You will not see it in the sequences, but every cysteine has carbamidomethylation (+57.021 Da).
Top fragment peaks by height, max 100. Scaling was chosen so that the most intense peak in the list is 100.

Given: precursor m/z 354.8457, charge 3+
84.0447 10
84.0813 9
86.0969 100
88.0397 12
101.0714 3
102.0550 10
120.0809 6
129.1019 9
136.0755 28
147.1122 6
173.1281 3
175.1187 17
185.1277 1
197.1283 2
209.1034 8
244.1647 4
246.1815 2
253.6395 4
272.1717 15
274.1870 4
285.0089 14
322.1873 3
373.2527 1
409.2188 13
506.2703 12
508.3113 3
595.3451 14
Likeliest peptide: LAQEDPSFR (confident, 99%)
Modifications: none | Monoisotopic mass: 1061.5142 Da | Explained intensity: 61%
Ion assignments:
175.1187 y1
322.1873 y2
409.2188 y3
506.2703 y4
253.6395 y4(2+)
185.1277 b2
84.0447 E-H2O immonium
86.0969 L/I immonium
88.0397 D immonium
101.0714 Q immonium
102.0550 E immonium
120.0809 F immonium

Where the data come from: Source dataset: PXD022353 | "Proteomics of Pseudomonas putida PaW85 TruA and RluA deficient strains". The biological material was derived from Pseudomonas putida KT2440. Sample conditions: strain: PaW85 (KT2440 isogenic); material: whole cells; genotype: truA deletion; medium: M9 glucose + casamino acids; time: mid-log phase. The enzyme used for digestion was trypsin. Measurements were performed with LTQ Orbitrap XL as the instrument.